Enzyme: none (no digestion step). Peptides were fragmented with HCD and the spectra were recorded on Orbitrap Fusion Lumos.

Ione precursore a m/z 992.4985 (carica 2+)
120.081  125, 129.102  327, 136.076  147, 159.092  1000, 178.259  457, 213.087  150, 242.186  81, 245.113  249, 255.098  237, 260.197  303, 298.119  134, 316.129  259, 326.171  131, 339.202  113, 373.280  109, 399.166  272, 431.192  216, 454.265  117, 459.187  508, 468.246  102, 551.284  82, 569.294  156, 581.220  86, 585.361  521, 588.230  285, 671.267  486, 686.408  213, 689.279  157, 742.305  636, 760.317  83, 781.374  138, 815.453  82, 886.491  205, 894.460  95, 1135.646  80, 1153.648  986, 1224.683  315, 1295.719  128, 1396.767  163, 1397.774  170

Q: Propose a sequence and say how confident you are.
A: (ac)-TEWETAAPAVAETPDIKL
Probability: 0.99

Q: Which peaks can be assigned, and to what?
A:
159.092	immonium W
213.087	int. PD
242.186	y_2-H2O
245.113	a_2
255.098	b_2-H2O
260.197	y_2
298.119	int. EW-H2O
316.129	int. EW
326.171	int. PDI
339.202	int. APAV
373.280	y_3
431.192	a_3
454.265	int. PDIK
459.187	b_3
468.246	int. PAVAE
569.294	int. PAVAET
585.361	y_5
588.230	b_4
671.267	b_5-H2O
686.408	y_6
689.279	b_5
742.305	b_6-H2O
760.317	b_6
815.453	y_7
886.491	y_8
1135.646	y_11-H2O
1153.648	y_11
1224.683	y_12
1295.719	y_13
1396.767	y_14
1397.774	y_14 13C

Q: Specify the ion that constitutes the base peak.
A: m/z: 159.092 | Ion: immonium W | Description: the immonium ion of tryptophan